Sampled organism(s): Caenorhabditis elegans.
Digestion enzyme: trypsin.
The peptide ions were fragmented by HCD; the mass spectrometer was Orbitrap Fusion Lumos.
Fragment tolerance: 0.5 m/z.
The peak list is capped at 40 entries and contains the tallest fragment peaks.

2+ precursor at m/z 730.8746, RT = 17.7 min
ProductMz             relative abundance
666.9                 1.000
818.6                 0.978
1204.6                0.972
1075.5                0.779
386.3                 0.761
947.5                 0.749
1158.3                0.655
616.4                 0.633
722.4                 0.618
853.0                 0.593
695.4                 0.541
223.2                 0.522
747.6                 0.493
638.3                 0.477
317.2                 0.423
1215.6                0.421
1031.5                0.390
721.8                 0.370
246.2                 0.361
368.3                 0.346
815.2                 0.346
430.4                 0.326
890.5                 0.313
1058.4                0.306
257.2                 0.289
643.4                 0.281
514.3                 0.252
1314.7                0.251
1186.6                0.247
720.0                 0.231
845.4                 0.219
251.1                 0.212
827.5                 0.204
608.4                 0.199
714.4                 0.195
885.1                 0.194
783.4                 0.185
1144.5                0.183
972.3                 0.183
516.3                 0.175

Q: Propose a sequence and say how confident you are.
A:
- AGKEQEAMGELAVK | confident, 99%

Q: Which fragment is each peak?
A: [(246.2, "y2"), (317.2, "y3"), (430.4, "y4"), (616.4, "y6"), (747.6, "y7"), (818.6, "y8"), (947.5, "y9"), (1075.5, "y10"), (1204.6, "y11"), (666.9, "y12++"), (695.4, "y13++"), (257.2, "b3"), (386.3, "b4"), (514.3, "b5"), (643.4, "b6"), (714.4, "b7"), (845.4, "b8"), (1031.5, "b10"), (516.3, "b10++"), (1144.5, "b11"), (1215.6, "b12"), (608.4, "b12++"), (1314.7, "b13"), (1186.6, "y11-H2O"), (368.3, "b4-H2O"), (827.5, "b8-H2O"), (721.8, "precursor-H2O++")]

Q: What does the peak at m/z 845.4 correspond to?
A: m/z 845.4, ion b8, the first 8 residues (AGKEQEAM), charge 1+.